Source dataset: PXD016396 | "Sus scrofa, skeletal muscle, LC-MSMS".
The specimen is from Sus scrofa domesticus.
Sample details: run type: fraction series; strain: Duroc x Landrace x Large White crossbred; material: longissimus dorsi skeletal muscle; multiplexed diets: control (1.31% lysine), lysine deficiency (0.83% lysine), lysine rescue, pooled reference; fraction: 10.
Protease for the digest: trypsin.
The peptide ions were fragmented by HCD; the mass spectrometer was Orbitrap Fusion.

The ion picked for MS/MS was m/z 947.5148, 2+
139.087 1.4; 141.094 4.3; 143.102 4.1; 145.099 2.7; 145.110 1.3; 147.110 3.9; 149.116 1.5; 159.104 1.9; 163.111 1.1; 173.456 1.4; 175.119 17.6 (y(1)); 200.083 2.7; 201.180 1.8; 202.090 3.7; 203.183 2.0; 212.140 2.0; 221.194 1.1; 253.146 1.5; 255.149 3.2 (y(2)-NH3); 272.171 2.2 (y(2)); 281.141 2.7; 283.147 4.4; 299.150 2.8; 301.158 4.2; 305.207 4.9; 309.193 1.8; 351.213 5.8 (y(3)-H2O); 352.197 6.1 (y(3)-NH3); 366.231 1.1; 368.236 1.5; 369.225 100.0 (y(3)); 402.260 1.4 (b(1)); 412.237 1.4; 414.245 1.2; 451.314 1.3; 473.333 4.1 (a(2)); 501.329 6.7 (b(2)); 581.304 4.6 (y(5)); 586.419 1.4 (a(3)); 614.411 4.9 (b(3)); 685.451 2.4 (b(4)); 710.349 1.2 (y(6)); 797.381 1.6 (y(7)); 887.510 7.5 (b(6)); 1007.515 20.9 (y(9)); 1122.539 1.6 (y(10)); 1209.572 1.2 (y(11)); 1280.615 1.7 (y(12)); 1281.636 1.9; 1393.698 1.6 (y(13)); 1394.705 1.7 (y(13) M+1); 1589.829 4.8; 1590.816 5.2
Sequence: [iTRAQ8plex]-PVLASDPLSEPDPPR
Certainty: 0.99
Modified residues: an iTRAQ 8-plex tag on the N-terminus
Elemental formula: C77[13C]7H136N21[15N]O27
Theoretical neutral mass: 1893.0150 Da
Error: +0.0 ppm
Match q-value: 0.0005
Residues whose order the peaks leave open: P7-L8, P11-D12